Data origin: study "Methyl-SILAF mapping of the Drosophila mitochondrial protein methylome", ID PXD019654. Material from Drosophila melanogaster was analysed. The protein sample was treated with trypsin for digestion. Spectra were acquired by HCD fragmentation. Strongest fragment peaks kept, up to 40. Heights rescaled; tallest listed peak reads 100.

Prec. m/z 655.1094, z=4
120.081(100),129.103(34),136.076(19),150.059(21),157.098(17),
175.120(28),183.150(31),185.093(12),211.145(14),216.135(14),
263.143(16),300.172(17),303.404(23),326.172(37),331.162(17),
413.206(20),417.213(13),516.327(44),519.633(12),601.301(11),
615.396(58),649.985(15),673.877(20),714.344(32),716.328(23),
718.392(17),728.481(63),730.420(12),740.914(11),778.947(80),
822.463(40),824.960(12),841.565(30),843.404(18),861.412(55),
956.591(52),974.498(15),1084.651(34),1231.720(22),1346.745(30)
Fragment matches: 120.081 = imm(F), 778.947 = y13++, 728.481 = y6, 615.396 = y5, 861.412 = b9, 956.591 = y8, 516.327 = y4, 822.463 = y14++, 326.172 = int PLD, 1084.651 = y9, 714.344 = b8, 183.150 = int PL-CO, 841.565 = y7, 1346.745 = y11, 175.120 = y1, 716.328 = int PLDFQD, 1231.720 = y10, 673.877 = y11++, 413.206 = int SPLD, 843.404 = b9-H2O, 331.162 = b3, 157.098 = int SP-CO, 974.498 = b10, 216.135 = b2, 211.145 = int PL, 185.093 = int SP, 519.633 = y13+++, 730.420 = y12++, 601.301 = int PLDFQ
Rank 1: SKDPAGTGFISPLDFQDIIVNVKR (99%)
PTMs: none | Elemental formula: C118H189N31O36 | Calculated mass: 2616.3912 Da | Precursor mass error: +6.6 ppm | Bond coverage: 16 of 23 | Observed mass: 2616.408 Da